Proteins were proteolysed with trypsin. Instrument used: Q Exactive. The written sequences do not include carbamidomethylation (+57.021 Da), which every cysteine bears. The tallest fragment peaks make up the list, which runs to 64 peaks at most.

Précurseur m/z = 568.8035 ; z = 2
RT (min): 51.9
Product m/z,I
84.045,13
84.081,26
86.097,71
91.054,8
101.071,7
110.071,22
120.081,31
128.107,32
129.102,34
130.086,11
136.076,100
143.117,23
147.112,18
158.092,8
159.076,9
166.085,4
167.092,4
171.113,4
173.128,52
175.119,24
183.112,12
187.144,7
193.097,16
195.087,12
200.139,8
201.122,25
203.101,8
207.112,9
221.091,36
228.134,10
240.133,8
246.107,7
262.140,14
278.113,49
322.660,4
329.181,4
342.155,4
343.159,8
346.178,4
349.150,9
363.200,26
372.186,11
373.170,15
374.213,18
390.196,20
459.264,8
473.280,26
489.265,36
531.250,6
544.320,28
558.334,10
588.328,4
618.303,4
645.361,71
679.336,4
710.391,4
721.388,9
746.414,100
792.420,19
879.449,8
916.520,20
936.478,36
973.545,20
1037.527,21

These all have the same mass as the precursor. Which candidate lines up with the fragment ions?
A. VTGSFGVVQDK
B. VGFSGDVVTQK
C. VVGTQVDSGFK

The peptide is VTGSFGVVQDK (A). Matches (b and y ions) = 11 for A, 3 for B and 2 for C.

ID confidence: very strong, 99%
Marked peaks: 645.361 = y6, 173.128 = a2, 936.478 = y9, 489.265 = y4, 129.102 = y1-18, 120.081 = immonium F, 84.081 = immonium K-17, 201.122 = b2, 1037.527 = y10, 390.196 = y3, 792.420 = y7, 147.112 = y1, 373.170 = y3-17, 262.140 = y2, 84.045 = immonium Q-17, 183.112 = b2-18, 372.186 = y3-18, 130.086 = y1-17, 349.150 = internal GSFG, 879.449 = y8, 343.159 = internal VQD, 240.133 = b3-18, 246.107 = internal TGS, 101.071 = immonium Q, 531.250 = b6-18, 588.328 = y5